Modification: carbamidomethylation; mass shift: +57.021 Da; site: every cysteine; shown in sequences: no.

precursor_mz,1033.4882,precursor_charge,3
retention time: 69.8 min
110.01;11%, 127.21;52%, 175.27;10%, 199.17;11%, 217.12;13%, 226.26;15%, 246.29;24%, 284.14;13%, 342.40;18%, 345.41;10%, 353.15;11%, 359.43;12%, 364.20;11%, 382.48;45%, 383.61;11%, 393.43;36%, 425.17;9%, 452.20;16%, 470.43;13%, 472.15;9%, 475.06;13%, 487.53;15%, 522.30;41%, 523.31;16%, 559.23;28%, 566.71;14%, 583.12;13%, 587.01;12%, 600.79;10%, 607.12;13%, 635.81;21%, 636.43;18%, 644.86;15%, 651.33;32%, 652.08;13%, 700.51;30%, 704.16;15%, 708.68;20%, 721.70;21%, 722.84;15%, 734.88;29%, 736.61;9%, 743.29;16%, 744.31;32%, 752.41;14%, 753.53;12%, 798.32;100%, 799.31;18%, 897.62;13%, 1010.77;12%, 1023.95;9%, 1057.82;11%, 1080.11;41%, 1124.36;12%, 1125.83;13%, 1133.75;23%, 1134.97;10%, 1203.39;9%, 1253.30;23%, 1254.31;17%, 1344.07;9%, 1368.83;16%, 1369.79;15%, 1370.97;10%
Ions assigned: 110.01 [immonium H] | 175.27 [y1] | 217.12 [a2] | 246.29 [y2] | 364.20 [b3-H2O] | 382.48 [b3] | 383.61 [b3 isotope] | 393.43 [y3] | 475.06 [b8²⁺] | 522.30 [y4] | 523.31 [y4 isotope] | 651.33 [y5] | 734.88 [b19³⁺] | 752.41 [b13²⁺] | 798.32 [y6 or y13²⁺] | 897.62 [y7 or y15-H2O²⁺] | 1010.77 [y8] | 1133.75 [y19²⁺] | 1368.83 [y11] | 1369.79 [y11 isotope]
Proposed peptide: LMHPQPEDPAK[Carbamyl]ESVQDENLVFEEFAR, 90%
Formula: C135H204N36O46S
Precursor mass error: -0.8 ppm
Matched intensity: 41%
Cleavages seen: 12 of 25
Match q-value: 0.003
Taxon: Mus musculus
Neutral mass: 3097.443 Da

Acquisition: The study's record names Homo sapiens and Mus musculus. The sample: genotype: Abca4-/-Rdh8-/- double knockout; material: retina. The peptides come from proteins digested with trypsin. These are HCD spectra acquired on Orbitrap Fusion Lumos. Fragment tolerance: 0.5 m/z.